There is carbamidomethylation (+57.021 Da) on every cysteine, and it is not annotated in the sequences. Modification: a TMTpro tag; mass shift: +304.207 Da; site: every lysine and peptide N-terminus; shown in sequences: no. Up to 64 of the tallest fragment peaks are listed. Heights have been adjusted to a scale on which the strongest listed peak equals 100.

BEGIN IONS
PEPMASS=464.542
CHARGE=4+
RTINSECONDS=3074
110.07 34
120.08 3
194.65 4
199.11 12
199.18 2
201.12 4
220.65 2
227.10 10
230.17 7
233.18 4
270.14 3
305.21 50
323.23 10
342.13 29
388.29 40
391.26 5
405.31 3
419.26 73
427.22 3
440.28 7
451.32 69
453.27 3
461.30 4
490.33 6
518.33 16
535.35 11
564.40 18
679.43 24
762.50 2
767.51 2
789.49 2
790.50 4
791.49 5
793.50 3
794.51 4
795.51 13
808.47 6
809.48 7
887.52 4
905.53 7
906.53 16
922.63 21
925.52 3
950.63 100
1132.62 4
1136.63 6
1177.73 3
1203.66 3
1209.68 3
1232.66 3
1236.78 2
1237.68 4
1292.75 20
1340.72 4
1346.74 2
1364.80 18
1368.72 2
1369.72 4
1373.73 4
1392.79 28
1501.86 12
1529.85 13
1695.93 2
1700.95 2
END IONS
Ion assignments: y1 +K = 451.32; y2 +I = 564.40; y3 +D = 679.43; y4 +E = 808.47; y5 +P = 905.53; y5++ = 453.27; b1 +N = 419.26; b2 +V = 518.33; b3 +K = 950.63; y5-H2O = 887.52; a1 = 391.26; a2 = 490.33; a3 = 922.63; int. PE-CO = 199.11; int. PE = 227.10; int. PED = 342.13; intact tag = 305.21
Best candidate: NVKPEDIK [0.99]
Mods: only the fixed ones
Elemental formula: C65[13C]21H146N14[15N]6O23
Explained intensity: 57%
Protein: Mitochondrial-processing peptidase subunit alpha (Pmpca, P20069)
Position in protein: 470-477
Organism: Rattus norvegicus
Observed mass: 1854.139 Da

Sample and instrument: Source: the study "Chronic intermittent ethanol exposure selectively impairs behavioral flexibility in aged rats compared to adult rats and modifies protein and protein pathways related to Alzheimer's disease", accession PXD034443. Species: Rattus norvegicus. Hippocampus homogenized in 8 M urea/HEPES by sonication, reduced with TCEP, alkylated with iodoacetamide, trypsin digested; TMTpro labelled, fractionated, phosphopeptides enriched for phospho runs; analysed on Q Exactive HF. Recorded for this sample: material: hippocampus; time: young adult (8 weeks old at start); tmt mix: ethanol gavage and water gavage rats; fraction: 6. Cleaved with trypsin. The mass spectrometer was Q Exactive HF.